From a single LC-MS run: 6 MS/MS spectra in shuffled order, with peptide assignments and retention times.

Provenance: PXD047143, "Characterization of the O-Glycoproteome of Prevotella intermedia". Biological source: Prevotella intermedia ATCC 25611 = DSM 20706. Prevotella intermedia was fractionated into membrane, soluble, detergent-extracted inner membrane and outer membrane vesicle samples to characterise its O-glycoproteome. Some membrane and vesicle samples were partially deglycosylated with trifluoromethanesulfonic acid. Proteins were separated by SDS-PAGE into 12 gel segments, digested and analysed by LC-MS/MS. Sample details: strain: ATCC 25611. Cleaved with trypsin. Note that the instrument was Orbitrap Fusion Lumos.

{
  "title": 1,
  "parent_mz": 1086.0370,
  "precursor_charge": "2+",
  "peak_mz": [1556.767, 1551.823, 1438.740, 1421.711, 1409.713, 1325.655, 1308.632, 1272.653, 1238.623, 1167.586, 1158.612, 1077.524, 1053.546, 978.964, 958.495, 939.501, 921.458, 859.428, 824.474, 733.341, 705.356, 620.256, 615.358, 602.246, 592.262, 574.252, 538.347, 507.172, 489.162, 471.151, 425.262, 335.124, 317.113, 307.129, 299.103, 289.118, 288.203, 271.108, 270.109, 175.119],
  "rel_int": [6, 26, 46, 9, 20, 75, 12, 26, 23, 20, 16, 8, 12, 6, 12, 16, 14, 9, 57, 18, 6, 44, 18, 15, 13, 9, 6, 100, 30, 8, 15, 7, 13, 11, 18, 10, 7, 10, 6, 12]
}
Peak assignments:
175.12 y1
615.36 y6
859.43 y8
958.50 y9
1158.61 y11
1272.65 y12
1409.71 y13
705.36 y13²⁺
921.46 y17²⁺
978.96 y18²⁺
1077.52 precursor-NH3²⁺
Peptide matches:
- TLDGPMFHNSIVEDALANAR 90%
Retention time: 46.4 min

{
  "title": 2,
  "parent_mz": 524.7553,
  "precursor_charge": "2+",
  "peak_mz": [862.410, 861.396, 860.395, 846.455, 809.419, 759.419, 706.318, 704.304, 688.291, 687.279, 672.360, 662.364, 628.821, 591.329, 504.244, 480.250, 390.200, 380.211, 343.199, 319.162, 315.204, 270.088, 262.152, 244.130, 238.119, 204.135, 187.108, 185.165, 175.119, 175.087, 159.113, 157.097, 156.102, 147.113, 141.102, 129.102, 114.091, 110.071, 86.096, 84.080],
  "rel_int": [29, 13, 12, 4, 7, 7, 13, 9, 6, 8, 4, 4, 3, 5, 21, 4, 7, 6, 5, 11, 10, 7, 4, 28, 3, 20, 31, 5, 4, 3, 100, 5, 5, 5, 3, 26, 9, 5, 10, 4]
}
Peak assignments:
147.11 y1
204.14 y2
319.16 y3
390.20 y4
504.24 y5
706.32 y6
862.41 y8
187.11 b2
244.13 b3
343.20 b4
129.10 y1-H2O
159.11 a2
315.20 a4
157.10 VG internal
84.08 imm(K-NH3)
Peptide matches:
- SVGVW(ox)NADGK 90%
Retention time: 27.0 min

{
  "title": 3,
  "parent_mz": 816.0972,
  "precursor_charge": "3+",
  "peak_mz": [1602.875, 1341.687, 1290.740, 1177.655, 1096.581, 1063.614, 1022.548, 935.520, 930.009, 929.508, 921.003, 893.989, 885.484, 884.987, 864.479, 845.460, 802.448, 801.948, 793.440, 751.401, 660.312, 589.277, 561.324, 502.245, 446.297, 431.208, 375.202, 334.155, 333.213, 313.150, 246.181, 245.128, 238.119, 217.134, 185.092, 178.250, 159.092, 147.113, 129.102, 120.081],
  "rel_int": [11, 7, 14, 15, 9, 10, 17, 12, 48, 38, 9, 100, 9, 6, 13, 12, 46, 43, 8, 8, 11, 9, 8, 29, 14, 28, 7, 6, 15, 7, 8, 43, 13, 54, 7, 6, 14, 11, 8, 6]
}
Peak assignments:
147.11 y1
246.18 y2
333.21 y3
446.30 y4
561.32 y5
751.40 y6
864.48 y7
935.52 y8
1063.61 y9
1177.66 y10
1290.74 y11
1602.88 y14
801.95 y14²⁺
845.46 y15²⁺
893.99 y16²⁺
929.51 y17²⁺
1022.55 y18²⁺
589.28 b5
660.31 b6
129.10 y1-H2O
793.44 y14-NH3²⁺
884.99 y16-H2O²⁺
238.12 b3-H2O
185.09 SP internal
217.13 PF-CO internal
245.13 PF internal
313.15 PSQ internal
334.16 FW internal
375.20 ALW(kyn) internal
431.21 PFW internal
502.25 PFWA internal
120.08 imm(F)
159.09 imm(W)
802.45 y14²⁺ 13C
885.48 y16-H2O²⁺ 13C
930.01 y17²⁺ 13C
Peptide matches:
- ASPFWAPSPSQLNKALW(kyn)DLSVK 90%
Retention time: 51.0 min

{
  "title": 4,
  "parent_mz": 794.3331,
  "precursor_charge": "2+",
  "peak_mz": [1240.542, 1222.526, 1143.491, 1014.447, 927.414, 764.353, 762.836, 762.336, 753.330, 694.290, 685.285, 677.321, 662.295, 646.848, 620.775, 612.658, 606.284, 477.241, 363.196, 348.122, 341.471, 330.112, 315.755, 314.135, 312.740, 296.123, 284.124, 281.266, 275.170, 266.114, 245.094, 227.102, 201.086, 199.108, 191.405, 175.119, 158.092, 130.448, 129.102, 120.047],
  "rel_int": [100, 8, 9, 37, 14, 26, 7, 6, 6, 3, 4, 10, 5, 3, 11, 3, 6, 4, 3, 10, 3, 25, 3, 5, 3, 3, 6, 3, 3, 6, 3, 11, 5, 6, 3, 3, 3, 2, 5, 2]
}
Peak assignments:
175.12 y1
363.20 y3
477.24 y4
606.28 y5
677.32 y6
764.35 y7
927.41 y8
1014.45 y9
1143.49 y10
1240.54 y11
620.78 y11²⁺
694.29 y12²⁺
201.09 b2
348.12 b3
158.09 y1-NH3
1222.53 y11-H2O
662.30 y12-CH4SO²⁺
685.29 y12-H2O²⁺
284.12 b3-CH4SO
330.11 b3-H2O
762.34 precursor-CH4SO²⁺
199.11 PE-CO internal
227.10 PE internal
245.09 M(ox)P internal
296.12 PES-H2O internal
314.14 PES internal
762.84 precursor-CH4SO²⁺ 13C
Peptide matches:
- EAM(ox)PESYSAENTSR 99%
Retention time: 21.2 min

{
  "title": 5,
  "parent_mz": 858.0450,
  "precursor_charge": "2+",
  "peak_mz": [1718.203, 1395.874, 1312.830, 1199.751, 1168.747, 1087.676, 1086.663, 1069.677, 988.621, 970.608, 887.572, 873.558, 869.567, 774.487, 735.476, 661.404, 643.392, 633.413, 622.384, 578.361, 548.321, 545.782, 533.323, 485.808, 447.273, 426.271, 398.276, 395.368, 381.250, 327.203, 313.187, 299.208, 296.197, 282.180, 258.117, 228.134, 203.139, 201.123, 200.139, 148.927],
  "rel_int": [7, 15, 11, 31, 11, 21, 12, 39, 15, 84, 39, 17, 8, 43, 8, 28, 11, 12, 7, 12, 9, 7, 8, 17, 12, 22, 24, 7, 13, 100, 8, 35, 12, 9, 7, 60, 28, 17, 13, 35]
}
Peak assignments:
203.14 y2
228.13 b3
327.20 b4
426.27 b5
735.48 b8
1086.66 b11
1199.75 b12
1312.83 b13
1395.87 b14-H2O
200.14 a3
299.21 a4
398.28 a5
296.20 VVP internal
447.27 PVIH internal
548.32 PVIHT internal
661.40 PVIHTL internal
Peptide matches:
- GGIVVPVIHTLLLTVLA 99%
Retention time: 67.6 min

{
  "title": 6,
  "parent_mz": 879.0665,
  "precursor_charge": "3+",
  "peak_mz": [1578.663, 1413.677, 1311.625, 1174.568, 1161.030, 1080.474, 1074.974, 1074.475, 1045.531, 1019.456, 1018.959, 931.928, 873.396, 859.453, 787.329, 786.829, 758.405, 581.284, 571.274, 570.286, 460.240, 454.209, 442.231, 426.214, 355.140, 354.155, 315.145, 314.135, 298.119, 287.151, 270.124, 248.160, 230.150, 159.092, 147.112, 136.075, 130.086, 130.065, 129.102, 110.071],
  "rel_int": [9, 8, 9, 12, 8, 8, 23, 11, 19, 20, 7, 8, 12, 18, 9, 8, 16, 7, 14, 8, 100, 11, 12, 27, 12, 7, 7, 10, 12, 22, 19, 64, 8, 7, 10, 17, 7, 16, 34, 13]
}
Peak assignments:
147.11 y1
248.16 y2
460.24 y4
758.41 y7
859.45 y8
1045.53 y9
1174.57 y10
1311.63 y11
931.93 y16²⁺
1018.96 y17²⁺
1161.03 y20²⁺
315.15 b2
129.10 y1-H2O
130.09 y1-NH3
230.15 y2-H2O
442.23 y4-H2O
570.29 y5-H2O
571.27 y5-NH3
1074.48 y18-NH3²⁺
298.12 b2-NH3
354.16 b3-H2O
355.14 b3-NH3
454.21 b4-NH3
581.28 b5-H2O
786.83 b13-H2O²⁺
787.33 b13-NH3²⁺
287.15 a2
873.40 precursor-NH3³⁺
314.14 PDT internal
110.07 imm(H)
136.08 imm(Y)
159.09 imm(W)
1074.97 y18-NH3²⁺ 13C
Peptide matches:
- QWGVQC(pam)TGEYTHEWTGLQPDTK 90%
Retention time: 39.2 min